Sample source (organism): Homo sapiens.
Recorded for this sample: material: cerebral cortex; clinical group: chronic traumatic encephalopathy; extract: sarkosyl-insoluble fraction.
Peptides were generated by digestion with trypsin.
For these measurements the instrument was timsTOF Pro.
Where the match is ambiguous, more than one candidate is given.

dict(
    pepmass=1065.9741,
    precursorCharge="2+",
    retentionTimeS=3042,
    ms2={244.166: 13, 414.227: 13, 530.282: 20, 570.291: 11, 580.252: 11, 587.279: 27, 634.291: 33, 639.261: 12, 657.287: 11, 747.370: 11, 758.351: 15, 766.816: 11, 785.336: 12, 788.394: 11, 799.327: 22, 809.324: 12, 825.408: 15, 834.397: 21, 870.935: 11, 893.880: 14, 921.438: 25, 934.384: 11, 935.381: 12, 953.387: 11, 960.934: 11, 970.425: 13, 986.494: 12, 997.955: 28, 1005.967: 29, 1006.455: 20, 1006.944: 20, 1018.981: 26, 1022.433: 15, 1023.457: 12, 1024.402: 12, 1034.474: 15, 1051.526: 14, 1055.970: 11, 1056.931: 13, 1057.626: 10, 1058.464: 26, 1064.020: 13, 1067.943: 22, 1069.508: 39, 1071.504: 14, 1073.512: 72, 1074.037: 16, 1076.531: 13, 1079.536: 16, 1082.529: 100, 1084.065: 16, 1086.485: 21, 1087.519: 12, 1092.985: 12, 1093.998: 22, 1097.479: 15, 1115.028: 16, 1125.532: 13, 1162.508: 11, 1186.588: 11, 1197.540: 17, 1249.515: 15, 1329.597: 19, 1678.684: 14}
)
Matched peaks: 244.166 -> y2 | 634.291 -> y5 | 747.370 -> y6 | 834.397 -> y7 | 921.438 -> y8 | 1197.540 -> y10 | 893.880 -> y15^2 | 1022.433 -> y18^2 | 587.279 -> b6 | 934.384 -> b9 | 657.287 -> b7-NH3 | 785.336 -> b8-H2O | 935.381 -> b9+i
Shortlist:
1) SVASNQSEMEFSSLQDM(ox)PK (confidence 99%)
Elemental formula: C87H139N23O35S2
Calculated monoisotopic mass: 2129.9245 Da
Precursor error: +4.3 ppm
Protein match: Cell cycle and apoptosis regulator protein 2 (CCAR2, Q8N163)
Residues: 675-693